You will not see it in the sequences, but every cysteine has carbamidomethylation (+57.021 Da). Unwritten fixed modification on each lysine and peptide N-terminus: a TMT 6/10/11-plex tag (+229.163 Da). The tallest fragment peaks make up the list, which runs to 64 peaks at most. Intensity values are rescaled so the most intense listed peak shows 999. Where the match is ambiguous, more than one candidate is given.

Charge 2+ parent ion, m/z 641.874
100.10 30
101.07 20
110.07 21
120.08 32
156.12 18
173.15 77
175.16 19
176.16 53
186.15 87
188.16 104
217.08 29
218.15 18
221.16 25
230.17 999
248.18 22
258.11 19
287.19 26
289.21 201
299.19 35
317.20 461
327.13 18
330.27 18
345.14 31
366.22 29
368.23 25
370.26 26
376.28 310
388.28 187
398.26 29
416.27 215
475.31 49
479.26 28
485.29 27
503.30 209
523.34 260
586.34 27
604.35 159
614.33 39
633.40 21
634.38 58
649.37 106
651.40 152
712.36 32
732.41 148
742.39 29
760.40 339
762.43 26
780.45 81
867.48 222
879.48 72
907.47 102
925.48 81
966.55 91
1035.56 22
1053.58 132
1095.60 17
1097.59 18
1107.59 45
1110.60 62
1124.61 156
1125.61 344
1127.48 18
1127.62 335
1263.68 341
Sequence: SVSEQFK
Posterior probability: 0.99
Modifications: only the fixed ones; Elemental formula: C52[13C]8H97N11[15N]2O17; Cleavages seen: 6 of 6; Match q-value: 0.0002; Protein match: ATPase GET3 (GET3, O43681); Neutral mass: 1281.733 Da; Order not fixed by the main ion series: none
Labelled peaks:
100.10 30 unknown
101.07 20 immonium Q
110.07 21 unknown
120.08 32 immonium F
156.12 18 unknown
173.15 77 unknown
175.16 19 unknown
176.16 53 unknown
186.15 87 unknown
188.16 104 unknown
217.08 29 int(SE)
218.15 18 unknown
221.16 25 unknown
230.17 999 tag ion
248.18 22 unknown
258.11 19 int(EQ)
287.19 26 unknown
289.21 201 a1
299.19 35 unknown
317.20 461 b1
327.13 18 int(SEQ-H2O)
330.27 18 unknown
345.14 31 int(SEQ)
366.22 29 unknown
368.23 25 unknown
370.26 26 unknown
376.28 310 y1
388.28 187 a2
398.26 29 b2-H2O
416.27 215 b2
475.31 49 a3
479.26 28 unknown
485.29 27 b3-H2O
503.30 209 b3
523.34 260 y2
586.34 27 unknown
604.35 159 unknown
614.33 39 b4-H2O
633.40 21 y3-H2O
634.38 58 y3-NH3
649.37 106 unknown
651.40 152 y3
712.36 32 unknown
732.41 148 a5
742.39 29 b5-H2O
760.40 339 b5
762.43 26 y4-H2O
780.45 81 y4
867.48 222 y5
879.48 72 a6
907.47 102 b6
925.48 81 unknown
966.55 91 y6
1035.56 22 unknown
1053.58 132 unknown
1095.60 17 unknown
1097.59 18 unknown
1107.59 45 unknown
1110.60 62 unknown
1124.61 156 unknown
1125.61 344 unknown
1127.48 18 unknown
1127.62 335 unknown
1263.68 341 unknown

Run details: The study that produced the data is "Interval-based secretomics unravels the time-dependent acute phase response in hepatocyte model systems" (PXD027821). Material from Homo sapiens was analysed. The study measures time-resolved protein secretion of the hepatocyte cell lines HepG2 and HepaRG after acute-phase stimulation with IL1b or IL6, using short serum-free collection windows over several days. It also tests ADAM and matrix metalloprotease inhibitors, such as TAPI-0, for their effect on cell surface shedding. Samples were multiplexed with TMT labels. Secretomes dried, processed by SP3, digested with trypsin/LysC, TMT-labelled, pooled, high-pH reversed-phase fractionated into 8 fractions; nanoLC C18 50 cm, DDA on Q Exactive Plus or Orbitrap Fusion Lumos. Conditions of this sample: material: secretome (cell culture supernatant). Protease for the digest: trypsin.